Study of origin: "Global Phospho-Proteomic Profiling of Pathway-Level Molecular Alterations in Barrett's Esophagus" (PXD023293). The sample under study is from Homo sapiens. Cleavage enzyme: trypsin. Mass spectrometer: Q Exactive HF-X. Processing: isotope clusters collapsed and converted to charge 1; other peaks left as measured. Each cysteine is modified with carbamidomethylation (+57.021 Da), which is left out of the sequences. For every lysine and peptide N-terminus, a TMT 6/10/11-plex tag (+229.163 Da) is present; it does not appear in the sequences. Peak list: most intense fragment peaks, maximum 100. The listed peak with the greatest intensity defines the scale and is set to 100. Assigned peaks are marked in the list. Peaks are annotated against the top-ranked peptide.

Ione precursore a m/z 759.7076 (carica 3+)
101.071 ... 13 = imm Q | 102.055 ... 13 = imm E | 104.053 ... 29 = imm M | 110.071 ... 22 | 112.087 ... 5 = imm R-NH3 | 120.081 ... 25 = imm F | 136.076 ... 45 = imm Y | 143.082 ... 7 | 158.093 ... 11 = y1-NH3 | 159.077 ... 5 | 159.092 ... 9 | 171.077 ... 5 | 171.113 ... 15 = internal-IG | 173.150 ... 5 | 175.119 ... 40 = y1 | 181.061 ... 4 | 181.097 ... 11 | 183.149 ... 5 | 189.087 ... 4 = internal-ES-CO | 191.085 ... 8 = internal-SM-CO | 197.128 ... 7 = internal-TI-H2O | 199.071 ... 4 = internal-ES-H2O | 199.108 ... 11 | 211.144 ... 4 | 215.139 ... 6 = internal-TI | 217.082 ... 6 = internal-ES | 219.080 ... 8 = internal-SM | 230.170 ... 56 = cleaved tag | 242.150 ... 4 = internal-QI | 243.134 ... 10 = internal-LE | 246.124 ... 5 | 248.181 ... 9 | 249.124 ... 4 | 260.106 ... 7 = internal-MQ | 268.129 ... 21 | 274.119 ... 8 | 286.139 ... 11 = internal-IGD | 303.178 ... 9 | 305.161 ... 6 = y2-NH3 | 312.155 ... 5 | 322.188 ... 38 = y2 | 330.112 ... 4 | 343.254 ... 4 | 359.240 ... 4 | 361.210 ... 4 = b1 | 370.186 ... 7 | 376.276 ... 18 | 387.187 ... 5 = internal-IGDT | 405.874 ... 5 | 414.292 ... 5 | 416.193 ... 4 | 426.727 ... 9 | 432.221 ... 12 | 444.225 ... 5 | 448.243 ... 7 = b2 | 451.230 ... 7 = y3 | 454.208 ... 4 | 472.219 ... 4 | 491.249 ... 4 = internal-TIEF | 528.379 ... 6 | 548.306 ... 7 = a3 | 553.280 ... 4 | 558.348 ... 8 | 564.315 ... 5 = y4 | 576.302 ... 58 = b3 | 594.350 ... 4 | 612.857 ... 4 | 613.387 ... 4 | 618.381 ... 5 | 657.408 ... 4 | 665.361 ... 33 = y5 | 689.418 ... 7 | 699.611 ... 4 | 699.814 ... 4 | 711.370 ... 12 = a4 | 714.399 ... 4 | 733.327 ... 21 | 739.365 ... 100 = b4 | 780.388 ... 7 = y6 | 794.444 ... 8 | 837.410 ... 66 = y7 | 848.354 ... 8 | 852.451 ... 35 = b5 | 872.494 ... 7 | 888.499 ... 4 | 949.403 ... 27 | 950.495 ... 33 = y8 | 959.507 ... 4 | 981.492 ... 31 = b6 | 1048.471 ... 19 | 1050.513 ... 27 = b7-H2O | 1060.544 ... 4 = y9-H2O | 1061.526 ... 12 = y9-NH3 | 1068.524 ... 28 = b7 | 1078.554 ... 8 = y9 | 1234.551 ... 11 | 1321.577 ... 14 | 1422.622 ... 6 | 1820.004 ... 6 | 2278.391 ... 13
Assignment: MSQYLESMQIGDTIEFR
Estimated probability: 99%
Could also be: nothing close
PTMs: only the fixed ones | Explained intensity: 66% | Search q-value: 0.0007 | Protein: NADH-cytochrome b5 reductase 3 (CYB5R3, P00387) | Position in protein: 127-143 | Species: Homo sapiens | Order not shown by the fragments: none